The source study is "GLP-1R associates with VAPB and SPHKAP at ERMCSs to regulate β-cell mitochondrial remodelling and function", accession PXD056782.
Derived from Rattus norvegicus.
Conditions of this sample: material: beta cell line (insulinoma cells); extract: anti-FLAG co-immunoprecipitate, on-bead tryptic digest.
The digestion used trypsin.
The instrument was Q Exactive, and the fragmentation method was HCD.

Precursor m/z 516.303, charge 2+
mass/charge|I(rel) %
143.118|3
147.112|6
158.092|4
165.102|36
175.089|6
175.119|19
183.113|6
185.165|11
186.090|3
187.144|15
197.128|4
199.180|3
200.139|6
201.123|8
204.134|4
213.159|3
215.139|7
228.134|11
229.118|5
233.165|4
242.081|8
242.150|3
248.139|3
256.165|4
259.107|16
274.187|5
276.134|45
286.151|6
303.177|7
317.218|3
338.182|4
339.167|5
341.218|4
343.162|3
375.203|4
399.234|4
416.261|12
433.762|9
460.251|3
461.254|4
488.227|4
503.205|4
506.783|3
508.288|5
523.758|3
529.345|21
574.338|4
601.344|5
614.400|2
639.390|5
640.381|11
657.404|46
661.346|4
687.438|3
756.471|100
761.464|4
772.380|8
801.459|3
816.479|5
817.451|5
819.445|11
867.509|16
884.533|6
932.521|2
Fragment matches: 158.092 y1-NH3; 175.119 y1; 200.139 int(QV-CO); 228.134 int(QV); 242.150 int(QL); 248.139 a2; 259.107 b2-NH3; 276.134 b2; 286.151 y2-NH3; 303.177 y2; 341.218 int(VQL); 375.203 b3; 399.234 y3-NH3; 416.261 y3; 529.345 y4; 640.381 y5-NH3; 657.404 y5; 756.471 y6; 867.509 y7-NH3; 884.533 y7
Matches:
  FQVQLLQR (prob. 99%)
Theoretical neutral mass: 1030.5924 Da | Matched intensity: 58% | Bonds covered: 7 of 7 | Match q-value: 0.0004 | Neutral mass: 1030.591 Da | Residues whose order the peaks leave open: none